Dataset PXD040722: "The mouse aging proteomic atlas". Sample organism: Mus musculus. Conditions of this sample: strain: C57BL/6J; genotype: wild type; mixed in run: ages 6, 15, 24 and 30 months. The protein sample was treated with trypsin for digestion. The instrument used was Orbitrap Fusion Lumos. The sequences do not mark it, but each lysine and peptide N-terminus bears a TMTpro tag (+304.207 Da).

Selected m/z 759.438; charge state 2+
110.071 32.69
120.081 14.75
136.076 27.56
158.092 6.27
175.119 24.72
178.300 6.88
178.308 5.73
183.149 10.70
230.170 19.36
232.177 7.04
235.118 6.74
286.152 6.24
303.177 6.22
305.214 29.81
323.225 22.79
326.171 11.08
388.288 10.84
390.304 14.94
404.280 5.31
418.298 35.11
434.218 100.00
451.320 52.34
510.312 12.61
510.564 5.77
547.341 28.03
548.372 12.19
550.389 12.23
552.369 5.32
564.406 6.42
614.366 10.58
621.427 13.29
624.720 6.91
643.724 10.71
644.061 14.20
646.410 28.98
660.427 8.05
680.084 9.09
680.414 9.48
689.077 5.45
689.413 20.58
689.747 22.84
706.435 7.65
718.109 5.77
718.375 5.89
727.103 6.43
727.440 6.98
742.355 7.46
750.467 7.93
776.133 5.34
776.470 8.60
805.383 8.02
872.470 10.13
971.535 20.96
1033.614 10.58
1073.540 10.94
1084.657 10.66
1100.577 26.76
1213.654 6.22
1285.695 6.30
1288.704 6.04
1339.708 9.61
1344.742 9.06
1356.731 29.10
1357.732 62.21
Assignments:
158.092,y1-NH3
175.119,y1
286.152,y3-NH3
303.177,y3
305.214,tag ion
326.171,internal-PID
390.304,a1
418.298,b1
434.218,y4
547.341,b2
646.410,b3
742.355,y7-NH3
872.470,y8
971.535,y9
1084.657,b7
1100.577,y10
Ranked matches:
  IEVLPIDMGAR (confidence 99%)
Mods: only the fixed ones; Calculated monoisotopic mass: 1516.8608 Da; Bonds covered: 6 of 10; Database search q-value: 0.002; Taxon: Mus musculus; Residues the ladder does not order: L4-D7, G9-A10